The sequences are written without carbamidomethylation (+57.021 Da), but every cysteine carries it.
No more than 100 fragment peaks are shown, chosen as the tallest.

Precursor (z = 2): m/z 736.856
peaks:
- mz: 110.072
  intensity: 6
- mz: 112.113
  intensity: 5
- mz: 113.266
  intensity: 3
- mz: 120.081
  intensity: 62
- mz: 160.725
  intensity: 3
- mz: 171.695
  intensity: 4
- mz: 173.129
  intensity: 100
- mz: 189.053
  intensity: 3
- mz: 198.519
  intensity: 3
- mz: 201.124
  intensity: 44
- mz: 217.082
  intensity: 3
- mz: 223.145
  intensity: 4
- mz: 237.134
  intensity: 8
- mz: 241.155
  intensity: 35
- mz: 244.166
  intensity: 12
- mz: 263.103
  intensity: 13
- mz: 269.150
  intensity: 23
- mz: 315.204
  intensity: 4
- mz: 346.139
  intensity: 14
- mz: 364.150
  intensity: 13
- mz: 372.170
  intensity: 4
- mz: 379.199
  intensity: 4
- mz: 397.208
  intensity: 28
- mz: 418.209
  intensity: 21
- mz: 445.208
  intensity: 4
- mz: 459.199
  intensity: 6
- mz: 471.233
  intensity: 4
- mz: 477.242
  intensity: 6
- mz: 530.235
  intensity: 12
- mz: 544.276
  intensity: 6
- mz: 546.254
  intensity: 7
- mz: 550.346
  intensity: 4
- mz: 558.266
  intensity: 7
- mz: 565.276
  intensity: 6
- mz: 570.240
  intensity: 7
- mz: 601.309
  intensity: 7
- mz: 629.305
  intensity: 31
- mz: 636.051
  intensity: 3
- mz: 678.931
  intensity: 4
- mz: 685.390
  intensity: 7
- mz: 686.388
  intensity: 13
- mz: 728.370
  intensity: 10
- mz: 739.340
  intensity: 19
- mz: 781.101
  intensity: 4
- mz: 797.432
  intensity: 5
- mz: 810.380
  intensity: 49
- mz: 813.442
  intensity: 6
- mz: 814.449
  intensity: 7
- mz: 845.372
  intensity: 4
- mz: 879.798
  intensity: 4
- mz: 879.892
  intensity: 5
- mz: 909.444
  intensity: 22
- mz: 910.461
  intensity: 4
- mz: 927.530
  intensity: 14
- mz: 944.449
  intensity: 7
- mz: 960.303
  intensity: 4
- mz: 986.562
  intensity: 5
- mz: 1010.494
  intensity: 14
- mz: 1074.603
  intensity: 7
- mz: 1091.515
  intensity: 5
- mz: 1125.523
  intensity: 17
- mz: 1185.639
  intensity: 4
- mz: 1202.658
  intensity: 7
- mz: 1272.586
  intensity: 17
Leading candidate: SLFDTVASSFHVY
Probability correct: 0.99
Not ruled out: nothing close
Explained intensity: 57%
Cleavages seen: 8 of 12
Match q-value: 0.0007
From protein: CyanoP (psbP, P73952)
Protein positions: 176-188
Order not fixed by the main ion series: S1-L2, H11-Y13
Marked peaks:
mz,ion
418.21,y3
565.28,y4
739.34,y6
810.38,y7
909.44,y8
1010.49,y9
1125.52,y10
1272.59,y11
201.12,b2
445.21,b4-18
546.25,b5-18
173.13,a2
217.08,internal-DT
237.13,internal-HV
263.10,internal-FD
346.14,internal-FDT-18
364.15,internal-FDT
372.17,internal-SFH
459.20,internal-SSFH
471.23,internal-SFHV
110.07,H immonium
120.08,F immonium

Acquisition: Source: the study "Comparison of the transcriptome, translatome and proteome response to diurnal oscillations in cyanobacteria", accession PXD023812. This one is from Synechocystis sp. PCC 6803 substr. GT-I. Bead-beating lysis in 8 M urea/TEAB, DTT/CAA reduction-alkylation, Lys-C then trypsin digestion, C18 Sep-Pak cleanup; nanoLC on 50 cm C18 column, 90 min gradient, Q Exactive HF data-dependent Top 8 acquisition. Experimental condition: strain: PCC 6803 substrain GT-I; material: cells; medium: BG-11; setting: turbidostat photobioreactor, artificial day-night light regime, 7% CO2. Digest: trypsin. The spectra come from Q Exactive HF, and fragmentation was by HCD.